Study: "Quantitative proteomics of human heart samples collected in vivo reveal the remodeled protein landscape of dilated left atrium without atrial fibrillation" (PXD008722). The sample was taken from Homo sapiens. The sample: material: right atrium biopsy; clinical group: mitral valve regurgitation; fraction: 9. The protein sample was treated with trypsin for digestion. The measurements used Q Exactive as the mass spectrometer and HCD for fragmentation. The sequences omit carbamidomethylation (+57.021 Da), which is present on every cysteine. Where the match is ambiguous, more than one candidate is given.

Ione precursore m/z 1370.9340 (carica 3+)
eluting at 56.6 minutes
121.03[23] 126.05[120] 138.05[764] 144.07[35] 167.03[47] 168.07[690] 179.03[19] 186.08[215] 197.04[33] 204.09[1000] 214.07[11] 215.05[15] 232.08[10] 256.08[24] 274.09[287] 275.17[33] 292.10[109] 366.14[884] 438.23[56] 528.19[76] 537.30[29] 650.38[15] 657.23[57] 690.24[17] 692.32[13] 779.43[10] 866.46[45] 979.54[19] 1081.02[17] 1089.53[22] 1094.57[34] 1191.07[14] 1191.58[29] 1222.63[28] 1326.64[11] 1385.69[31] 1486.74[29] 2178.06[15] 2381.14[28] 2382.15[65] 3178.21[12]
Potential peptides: {"SLTFNETYQDISELVYGAK plus an N-glycan near 1931 Da; its composition is open, taking the precursor as the M+2 isotope peak": 0.90}
Explained peaks: 275.17 = y(3), 438.23 = y(4), 537.30 = y(5), 650.38 = y(6), 779.43 = y(7), 866.46 = y(8), 979.54 = y(9), 1094.57 = y(10), 1222.63 = y(11), 1385.69 = y(12), 1486.74 = y(13), 692.32 = b(6), 138.05 = ox HexNAc fragment, 144.07 = ox HexNAc fragment, 168.07 = ox HexNAc-2H2O, 186.08 = ox HexNAc-H2O, 204.09 = ox HexNAc, 366.14 = ox HexHexNAc, 528.19 = ox Hex2HexNAc, 1089.53 = Y0²⁺, 1191.07 = Y1²⁺, 2178.06 = Y0, 2381.14 = Y1, 1191.58 = Y1²⁺ 13C, 2382.15 = Y1 13C